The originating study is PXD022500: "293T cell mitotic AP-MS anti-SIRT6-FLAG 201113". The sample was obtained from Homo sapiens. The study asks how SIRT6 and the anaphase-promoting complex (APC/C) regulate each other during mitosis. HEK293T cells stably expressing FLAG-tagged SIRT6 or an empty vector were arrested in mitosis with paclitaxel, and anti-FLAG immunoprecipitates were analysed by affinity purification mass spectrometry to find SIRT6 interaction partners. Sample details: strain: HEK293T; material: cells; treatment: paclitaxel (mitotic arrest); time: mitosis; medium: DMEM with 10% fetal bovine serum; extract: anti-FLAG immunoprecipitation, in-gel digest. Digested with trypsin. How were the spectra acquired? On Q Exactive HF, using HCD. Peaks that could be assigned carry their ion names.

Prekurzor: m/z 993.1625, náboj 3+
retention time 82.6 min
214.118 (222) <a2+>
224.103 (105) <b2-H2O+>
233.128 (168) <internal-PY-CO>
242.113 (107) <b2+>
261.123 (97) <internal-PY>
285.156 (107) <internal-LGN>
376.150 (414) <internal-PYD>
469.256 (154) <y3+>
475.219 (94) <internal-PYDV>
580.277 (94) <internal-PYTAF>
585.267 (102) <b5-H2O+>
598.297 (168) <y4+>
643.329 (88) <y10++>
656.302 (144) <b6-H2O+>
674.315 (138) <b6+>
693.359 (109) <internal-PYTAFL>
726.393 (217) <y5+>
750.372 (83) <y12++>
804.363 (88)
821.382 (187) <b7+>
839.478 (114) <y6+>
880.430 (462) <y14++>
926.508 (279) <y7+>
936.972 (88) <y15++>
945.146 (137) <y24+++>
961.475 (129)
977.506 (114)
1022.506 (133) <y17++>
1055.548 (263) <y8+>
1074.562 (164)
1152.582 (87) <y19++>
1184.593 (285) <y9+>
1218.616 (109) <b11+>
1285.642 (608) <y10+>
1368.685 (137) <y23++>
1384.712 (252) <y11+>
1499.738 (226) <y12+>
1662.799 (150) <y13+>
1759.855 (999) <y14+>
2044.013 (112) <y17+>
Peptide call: (+57.02)-SPPYTAFLGNLPYDVTEESIKEFFR
Certainty: more likely than not, 75%
Precursor neutral mass: 2976.466 Da